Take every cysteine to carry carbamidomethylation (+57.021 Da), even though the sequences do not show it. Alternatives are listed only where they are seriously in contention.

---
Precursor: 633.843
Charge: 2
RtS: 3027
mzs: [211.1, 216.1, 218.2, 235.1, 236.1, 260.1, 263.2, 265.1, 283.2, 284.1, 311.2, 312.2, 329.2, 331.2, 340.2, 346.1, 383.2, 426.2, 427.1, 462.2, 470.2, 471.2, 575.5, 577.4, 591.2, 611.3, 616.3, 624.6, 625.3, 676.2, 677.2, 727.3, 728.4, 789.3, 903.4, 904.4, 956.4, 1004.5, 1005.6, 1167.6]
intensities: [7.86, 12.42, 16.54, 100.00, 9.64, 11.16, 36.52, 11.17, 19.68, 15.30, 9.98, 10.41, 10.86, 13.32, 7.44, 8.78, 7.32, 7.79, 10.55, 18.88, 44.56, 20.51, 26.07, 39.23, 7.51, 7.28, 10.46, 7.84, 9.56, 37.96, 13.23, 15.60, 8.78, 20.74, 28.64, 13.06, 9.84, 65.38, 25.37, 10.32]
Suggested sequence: VYTNLVDMLAK
Match confidence: near certain, 99%
Other candidates: -
Modified residues: none; Calculated monoisotopic mass: 1265.6690 Da; Protein's organism: Bacillus subtilis; Neutral mass: 1265.671 Da
Matched peaks:
218.2	y2
235.1	a2
263.2	b2
331.2	y3
346.1	b3-H2O
462.2	y4
575.5	y10-H2O(2+)
577.4	y5
591.2	b5
624.6	precursor-H2O(2+)
676.2	y6
677.2	y6 13C
789.3	y7
903.4	y8
904.4	y8 13C
1004.5	y9
1005.6	y9 13C
1167.6	y10

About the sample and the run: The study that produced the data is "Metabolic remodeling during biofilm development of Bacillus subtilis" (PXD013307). Species: Bacillus subtilis subsp. subtilis NCIB 3610 = ATCC 6051 = DSM 10. The sample: strain: NCIB 3610; material: pellicle biofilm cells; time: 32 h. enzyme=trypsin. The technique used to fragment the peptides was HCD. Fragments were measured at unit resolution, so match them within 0.5 m/z.